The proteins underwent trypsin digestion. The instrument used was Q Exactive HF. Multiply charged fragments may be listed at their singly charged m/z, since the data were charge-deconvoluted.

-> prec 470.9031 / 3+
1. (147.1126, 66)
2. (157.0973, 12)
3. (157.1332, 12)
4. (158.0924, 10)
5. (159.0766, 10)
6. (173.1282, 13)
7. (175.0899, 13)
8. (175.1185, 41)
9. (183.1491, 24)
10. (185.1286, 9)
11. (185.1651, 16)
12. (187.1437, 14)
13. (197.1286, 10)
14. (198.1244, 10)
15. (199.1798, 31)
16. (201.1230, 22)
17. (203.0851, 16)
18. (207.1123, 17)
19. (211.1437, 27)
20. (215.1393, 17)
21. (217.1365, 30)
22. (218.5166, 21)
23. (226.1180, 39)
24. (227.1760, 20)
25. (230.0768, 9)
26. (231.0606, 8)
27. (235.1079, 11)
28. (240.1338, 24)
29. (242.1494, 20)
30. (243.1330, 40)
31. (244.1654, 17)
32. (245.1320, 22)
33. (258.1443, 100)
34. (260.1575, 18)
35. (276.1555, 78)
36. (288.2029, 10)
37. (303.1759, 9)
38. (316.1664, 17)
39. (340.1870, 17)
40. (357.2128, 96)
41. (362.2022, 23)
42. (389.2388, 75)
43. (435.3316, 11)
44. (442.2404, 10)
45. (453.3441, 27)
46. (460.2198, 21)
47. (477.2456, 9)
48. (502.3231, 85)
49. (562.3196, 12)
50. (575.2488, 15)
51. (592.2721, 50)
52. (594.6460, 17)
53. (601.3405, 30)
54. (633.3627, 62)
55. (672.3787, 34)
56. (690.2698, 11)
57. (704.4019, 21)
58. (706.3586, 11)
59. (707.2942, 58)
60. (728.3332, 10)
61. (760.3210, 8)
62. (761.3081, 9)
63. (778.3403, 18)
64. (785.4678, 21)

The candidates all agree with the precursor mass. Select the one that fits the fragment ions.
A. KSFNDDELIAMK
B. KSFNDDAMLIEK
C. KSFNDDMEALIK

Answer: B
Matching b and y ions: 5 for A, 10 for B and 6 for C.

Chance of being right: 99%
Peak assignments: y1 +K 147.11, y2 +E 276.16, y3 +I 389.24, y4 +L 502.32, y5 +M 633.36, y6 +A 704.40, b4 477.25, b5 +D 592.27, b6 +D 707.29, b7 +A 778.34, y2-H2O 258.14, b2-H2O 198.12, b4-NH3 460.22, b5-NH3 575.25, b6-NH3 690.27, b7-H2O 760.32, b7-NH3 761.31, int AM-CO 175.09, int LI-CO 199.18, int AM 203.09, int SF-CO 207.11, int IE-CO 215.14, int ML-CO 217.14, int LI 227.18, int ND 230.08, int DD 231.06, int SF 235.11, int IE 243.13, int ML 245.13, int AML 316.17